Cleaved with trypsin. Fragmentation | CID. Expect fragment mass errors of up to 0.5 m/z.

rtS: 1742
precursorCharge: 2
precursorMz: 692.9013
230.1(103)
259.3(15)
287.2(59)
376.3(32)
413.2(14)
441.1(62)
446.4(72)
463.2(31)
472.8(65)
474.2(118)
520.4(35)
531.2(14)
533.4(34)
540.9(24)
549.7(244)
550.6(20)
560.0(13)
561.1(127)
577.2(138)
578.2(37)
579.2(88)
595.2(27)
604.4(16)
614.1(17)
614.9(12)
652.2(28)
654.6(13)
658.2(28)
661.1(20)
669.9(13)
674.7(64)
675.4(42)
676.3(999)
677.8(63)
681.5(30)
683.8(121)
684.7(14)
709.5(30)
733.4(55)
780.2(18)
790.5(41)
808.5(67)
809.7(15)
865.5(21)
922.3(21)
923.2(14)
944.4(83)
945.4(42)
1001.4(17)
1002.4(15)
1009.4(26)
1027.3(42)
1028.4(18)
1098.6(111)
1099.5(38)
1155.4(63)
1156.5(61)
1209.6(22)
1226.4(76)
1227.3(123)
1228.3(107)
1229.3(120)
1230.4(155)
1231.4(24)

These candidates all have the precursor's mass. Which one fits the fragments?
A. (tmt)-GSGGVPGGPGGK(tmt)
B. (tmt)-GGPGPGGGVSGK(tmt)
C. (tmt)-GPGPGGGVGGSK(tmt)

Best fit: C
b and y ions matched in the spectrum: 6 for A, 16 for B and 21 for C.

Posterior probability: 99%
Annotated peaks: y1 376.3; y2 463.2; y5 676.3; y6 733.4; y9 944.4; y9²⁺ 472.8; y11 1098.6; y11²⁺ 549.7; b1 287.2; b3 441.1; b5 595.2; b6 652.2; b7 709.5; b8 808.5; b9 865.5; b10 922.3; b11 1009.4; y5-H2O 658.2; y4 or b5-H2O 577.2; parent-H2O²⁺ 683.8; b8 iso1 809.7; b10 iso1 923.2; y9 iso1 945.4; y11 iso1 1099.5